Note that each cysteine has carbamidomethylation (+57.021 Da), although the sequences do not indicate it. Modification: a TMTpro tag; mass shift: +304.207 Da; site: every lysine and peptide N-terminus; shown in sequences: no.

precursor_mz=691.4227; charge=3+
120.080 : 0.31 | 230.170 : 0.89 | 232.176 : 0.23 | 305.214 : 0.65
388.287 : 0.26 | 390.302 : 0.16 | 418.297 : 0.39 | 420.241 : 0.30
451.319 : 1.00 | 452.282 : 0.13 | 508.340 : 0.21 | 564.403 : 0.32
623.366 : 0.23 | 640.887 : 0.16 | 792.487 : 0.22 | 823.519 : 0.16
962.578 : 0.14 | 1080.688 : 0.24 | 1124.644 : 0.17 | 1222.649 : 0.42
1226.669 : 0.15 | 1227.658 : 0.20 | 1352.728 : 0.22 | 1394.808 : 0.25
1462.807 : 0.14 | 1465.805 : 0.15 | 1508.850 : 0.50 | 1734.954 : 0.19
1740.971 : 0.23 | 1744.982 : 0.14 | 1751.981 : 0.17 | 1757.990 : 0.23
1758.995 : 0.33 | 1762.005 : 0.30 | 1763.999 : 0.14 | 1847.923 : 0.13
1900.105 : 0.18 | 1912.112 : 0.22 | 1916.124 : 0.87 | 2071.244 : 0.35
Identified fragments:
451.32: y1
564.40: y2
792.49: y4
1222.65: y8
418.30: b1
1080.69: b4
640.89: b6++
1394.81: b7
1508.85: b8
390.30: a1
305.21: cleaved tag
Peptide candidates:
1. LKETAENNLK: almost certain
Modifications: only the fixed ones
Molecular formula: C73[13C]21H161N17[15N]6O27
Monoisotopic mass: 2071.2459 Da
Precursor mass error: +0.2 ppm
Explained intensity: 37%
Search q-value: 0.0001
Protein's organism: Mus musculus
Measured neutral mass: 2071.246 Da

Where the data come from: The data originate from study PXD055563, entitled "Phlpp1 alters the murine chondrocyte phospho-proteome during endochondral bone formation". Taxon: Mus musculus. Sample details: material: chondrocytes; extract: total protein (unenriched); fraction: 11. The protein sample was treated with trypsin for digestion. Analysis was carried out on Orbitrap Fusion Lumos.